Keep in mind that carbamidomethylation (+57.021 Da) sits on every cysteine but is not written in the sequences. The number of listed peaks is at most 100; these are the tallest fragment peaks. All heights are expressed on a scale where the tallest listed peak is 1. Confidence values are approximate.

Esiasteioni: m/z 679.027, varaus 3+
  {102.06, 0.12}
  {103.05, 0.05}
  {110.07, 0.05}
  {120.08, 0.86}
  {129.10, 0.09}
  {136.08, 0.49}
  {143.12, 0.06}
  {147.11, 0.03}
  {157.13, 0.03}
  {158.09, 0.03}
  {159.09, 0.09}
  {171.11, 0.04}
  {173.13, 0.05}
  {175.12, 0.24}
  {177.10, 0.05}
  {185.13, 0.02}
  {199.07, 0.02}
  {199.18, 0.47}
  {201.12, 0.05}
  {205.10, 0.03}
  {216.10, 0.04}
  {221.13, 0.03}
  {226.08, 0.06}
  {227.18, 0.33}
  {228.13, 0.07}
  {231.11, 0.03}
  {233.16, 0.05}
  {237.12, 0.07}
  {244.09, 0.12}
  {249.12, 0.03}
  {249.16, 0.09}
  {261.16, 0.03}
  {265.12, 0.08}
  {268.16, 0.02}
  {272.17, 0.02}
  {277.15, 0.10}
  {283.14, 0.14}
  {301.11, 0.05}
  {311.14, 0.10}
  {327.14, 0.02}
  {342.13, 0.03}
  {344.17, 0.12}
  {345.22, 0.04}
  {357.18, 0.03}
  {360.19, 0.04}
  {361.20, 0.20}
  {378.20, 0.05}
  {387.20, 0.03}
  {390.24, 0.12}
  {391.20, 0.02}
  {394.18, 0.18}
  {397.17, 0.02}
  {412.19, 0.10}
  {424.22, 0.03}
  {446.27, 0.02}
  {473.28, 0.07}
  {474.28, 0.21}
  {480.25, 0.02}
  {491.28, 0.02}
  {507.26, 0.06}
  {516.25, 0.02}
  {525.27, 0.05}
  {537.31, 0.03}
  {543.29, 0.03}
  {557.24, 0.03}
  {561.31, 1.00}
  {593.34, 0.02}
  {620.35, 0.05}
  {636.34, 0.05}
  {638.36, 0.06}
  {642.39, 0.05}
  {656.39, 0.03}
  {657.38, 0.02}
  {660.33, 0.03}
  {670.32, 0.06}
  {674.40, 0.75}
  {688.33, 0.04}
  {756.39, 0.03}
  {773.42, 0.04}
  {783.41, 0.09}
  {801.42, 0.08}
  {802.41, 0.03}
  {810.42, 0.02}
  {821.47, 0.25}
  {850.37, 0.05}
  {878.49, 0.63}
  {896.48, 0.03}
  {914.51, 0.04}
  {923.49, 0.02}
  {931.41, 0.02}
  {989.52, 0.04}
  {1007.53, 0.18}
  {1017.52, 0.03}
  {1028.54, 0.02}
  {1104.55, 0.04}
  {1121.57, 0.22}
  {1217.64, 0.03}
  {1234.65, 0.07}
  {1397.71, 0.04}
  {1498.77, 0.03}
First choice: LLYFTYLNEGFLSLWR
Estimated probability: 99%
Mods: none; Chemical formula: C101H143N21O24; Calculated mass: 2034.0615 Da; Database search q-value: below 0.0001; From protein: Mitochondrial coenzyme A transporter SLC25A42 (Slc25a42, Q8R0Y8); Position in protein: 76-91; Neutral mass: 2034.059 Da
Explained peaks:
175.12	y1
361.20	y2
474.28	y3
561.31	y4
674.40	y5
821.47	y6
878.49	y7
1007.53	y8
1121.57	y9
1234.65	y10
1397.71	y11
1498.77	y12
227.18	b2
390.24	b3
537.31	b4
638.36	b5
801.42	b6
1028.54	b8
158.09	y1-NH3
344.17	y2-NH3
656.39	y5-H2O
989.52	y8-H2O
1104.55	y9-NH3
1217.64	y10-NH3
620.35	b5-H2O
783.41	b6-H2O
199.18	a2
773.42	a6
173.13	internal LS-CO
177.10	internal GF-CO
201.12	internal LS
205.10	internal GF
216.10	internal NE-CO
221.13	internal FT-CO
226.08	internal NE-H2O
228.13	internal LN
231.11	internal FT-H2O
233.16	internal FL-CO
237.12	internal TY-CO
244.09	internal NE
249.12	internal FT
249.16	internal LY-CO
261.16	internal FL
265.12	internal TY
277.15	internal LY
283.14	internal YF-CO
301.11	internal NEG
311.14	internal YF
357.18	internal LNE
360.19	internal TYL-H2O
378.20	internal TYL
387.20	internal SLW
391.20	internal YLN
394.18	internal YFT-H2O
412.19	internal YFT
424.22	internal LYF
525.27	internal LYFT
102.06	imm E
120.08	imm F
136.08	imm Y
159.09	imm W

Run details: Sample from Mus musculus. The protease used was trypsin.